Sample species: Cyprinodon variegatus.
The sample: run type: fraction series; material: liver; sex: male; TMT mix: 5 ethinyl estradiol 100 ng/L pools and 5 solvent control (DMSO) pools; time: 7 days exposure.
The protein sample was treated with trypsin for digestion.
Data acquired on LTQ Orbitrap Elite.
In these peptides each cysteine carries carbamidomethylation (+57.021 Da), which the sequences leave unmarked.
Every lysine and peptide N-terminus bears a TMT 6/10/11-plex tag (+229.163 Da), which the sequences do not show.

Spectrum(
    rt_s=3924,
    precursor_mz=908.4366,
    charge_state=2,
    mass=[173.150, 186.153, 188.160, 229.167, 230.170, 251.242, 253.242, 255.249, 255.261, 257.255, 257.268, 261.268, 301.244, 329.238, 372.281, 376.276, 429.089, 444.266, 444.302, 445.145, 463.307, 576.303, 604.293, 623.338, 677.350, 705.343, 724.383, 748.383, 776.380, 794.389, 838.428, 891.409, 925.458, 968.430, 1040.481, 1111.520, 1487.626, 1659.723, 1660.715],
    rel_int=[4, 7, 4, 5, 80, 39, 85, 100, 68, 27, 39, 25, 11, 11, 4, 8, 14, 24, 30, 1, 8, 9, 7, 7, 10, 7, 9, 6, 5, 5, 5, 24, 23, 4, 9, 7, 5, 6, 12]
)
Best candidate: VDCTAN(deam)SNTCSK
How sure: 99%
Modifications: deamidation on N6
Calculated monoisotopic mass: 1814.8544 Da
Error: +2.3 ppm
Backbone bonds with an ion: 11 of 11
Source protein: Protein disulfide-isomerase (A0A3Q2DYC6)
Species: Cyprinodon variegatus
Residues the ladder does not order: none
Peaks accounted for:
ion	m/z
whole tag	230.170
a1	301.244
b1	329.238
y1	376.276
b2	444.266
y2	463.307
a3	576.303
b3	604.293
y3	623.338
a4	677.350
b4	705.343
y4	724.383
a5	748.383
b5	776.380
y5	838.428
b6	891.409
y6	925.458
y7	1040.481
y8	1111.520
y11	1487.626